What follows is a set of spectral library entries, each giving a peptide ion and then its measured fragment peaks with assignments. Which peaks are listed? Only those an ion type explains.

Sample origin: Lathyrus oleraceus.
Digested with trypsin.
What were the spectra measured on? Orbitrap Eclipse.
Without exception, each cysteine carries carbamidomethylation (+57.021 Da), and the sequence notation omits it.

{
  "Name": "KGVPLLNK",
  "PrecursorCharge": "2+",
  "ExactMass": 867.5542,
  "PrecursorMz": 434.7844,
  "masses": [84.08, 86.10, 87.05, 101.11, 129.10, 130.09, 147.11, 168.11, 169.10, 183.15, 186.12, 211.14, 228.13, 243.15, 244.13, 254.15, 257.20, 261.16, 267.18, 268.17, 285.19, 292.69, 310.21, 324.23, 356.23, 357.21, 365.22, 367.23, 374.24, 382.25, 426.27, 438.27, 467.33, 478.30, 487.32, 495.33, 567.35, 580.42, 584.38, 590.40, 591.38, 608.41, 683.44, 705.43, 722.45, 723.44, 740.47],
  "heights": [1000, 218, 31, 26, 709, 168, 208, 31, 104, 178, 59, 155, 21, 24, 93, 17, 60, 266, 88, 107, 161, 32, 15, 115, 13, 33, 17, 35, 153, 16, 134, 100, 36, 42, 59, 134, 62, 51, 653, 13, 22, 102, 50, 28, 33, 39, 202],
  "assignment": ["immonium K-NH3", "immonium L/I", "immonium N", "a1", "y1-H2O", "y1-NH3", "y1", "b2-H2O", "b2-NH3", "internal PL-CO", "b2", "internal PL", "internal LN", "y2-H2O", "y2-NH3", "internal GVP", "a3", "y2", "b3-H2O", "b3-NH3", "b3", "y5++", "internal VPL", "internal PLL", "y3-H2O", "y3-NH3", "b4-NH3", "internal GVPL", "y3", "b4", "parent-NH3++", "internal PLLN", "a5", "b5-NH3", "y4", "b5", "y5-NH3", "a6", "y5", "b6-H2O", "b6-NH3", "b6", "y6", "b7-NH3", "b7", "y7-NH3", "y7"]
}
Probability: 99%

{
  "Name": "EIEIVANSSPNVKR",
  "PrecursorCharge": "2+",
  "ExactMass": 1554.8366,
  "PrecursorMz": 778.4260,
  "masses": [102.05, 158.09, 175.12, 212.10, 214.12, 215.14, 225.12, 243.13, 303.21, 324.19, 342.20, 354.17, 356.22, 372.18, 402.28, 413.24, 451.25, 457.27, 467.25, 485.26, 486.77, 527.78, 536.30, 566.32, 584.33, 592.84, 613.38, 637.36, 648.36, 655.37, 657.37, 700.41, 713.91, 787.45, 884.46, 901.49, 954.51, 955.50, 972.53, 1054.57, 1071.59, 1167.65, 1184.68, 1313.71],
  "heights": [33, 10, 87, 18, 33, 264, 100, 177, 52, 23, 41, 169, 22, 474, 18, 15, 11, 46, 88, 194, 44, 13, 73, 40, 71, 114, 140, 16, 32, 27, 94, 140, 15, 204, 63, 491, 16, 126, 1000, 92, 690, 26, 188, 97],
  "assignment": ["a1", "y1-NH3", "y1", "internal PN", "internal NV", "a2", "b2-H2O", "b2", "y2", "internal EIV-H2O", "internal EIV", "b3-H2O", "internal IEI", "b3", "y3", "internal EIVA", "y8++", "a4", "b4-H2O", "b4", "y9++", "y10-NH3++", "y10++", "b5-H2O", "b5", "y11++", "y5", "b6-H2O", "y12-H2O++", "b6", "y12++", "y6", "y13++", "y7", "y8-NH3", "y8", "y9-H2O", "y9-NH3", "y9", "y10-NH3", "y10", "y11-NH3", "y11", "y12"]
}
Probability: 99%

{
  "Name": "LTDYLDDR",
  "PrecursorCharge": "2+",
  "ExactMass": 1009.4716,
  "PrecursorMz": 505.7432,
  "masses": [86.10, 112.09, 136.08, 158.09, 175.12, 187.14, 189.09, 197.13, 215.14, 217.08, 251.10, 273.12, 279.10, 290.15, 312.16, 330.17, 380.15, 388.15, 392.18, 405.17, 475.22, 501.23, 518.26, 664.30, 681.32, 778.34, 779.32, 796.35, 879.38, 897.39],
  "heights": [683, 15, 199, 35, 354, 443, 32, 114, 211, 42, 86, 37, 36, 508, 92, 61, 47, 52, 27, 165, 13, 33, 283, 16, 613, 26, 50, 1000, 49, 498],
  "assignment": ["immonium L/I", "immonium R-NH3", "immonium Y", "y1-NH3", "y1", "a2", "internal TD-CO", "b2-H2O", "b2", "internal TD", "internal DY-CO", "y2-NH3", "internal DY", "y2", "b3-H2O", "b3", "internal TDY", "y3-NH3", "internal DYL", "y3", "b4-H2O", "y4-NH3", "y4", "y5-NH3", "y5", "y6-H2O", "y6-NH3", "y6", "y7-H2O", "y7"]
}
Probability: 99%

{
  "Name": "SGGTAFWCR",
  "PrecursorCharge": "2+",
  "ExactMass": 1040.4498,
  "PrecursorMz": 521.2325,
  "masses": [117.07, 120.08, 145.06, 158.09, 159.09, 175.12, 202.08, 285.12, 303.13, 318.12, 335.15, 356.16, 411.69, 440.20, 468.72, 503.23, 512.23, 668.30, 739.33, 840.38, 897.40, 954.43],
  "heights": [121, 431, 175, 90, 49, 303, 159, 144, 74, 88, 201, 152, 50, 164, 41, 351, 59, 1000, 811, 140, 166, 65],
  "assignment": ["a2", "immonium F", "b2", "y1-NH3", "immonium W", "y1", "b3", "b4-H2O", "b4", "y2-NH3", "y2", "b5-H2O", "y6-H2O++", "y7-H2O++", "y8-H2O++", "b6-H2O", "parent-H2O++", "y4", "y5", "y6", "y7", "y8"]
}
Probability: 99%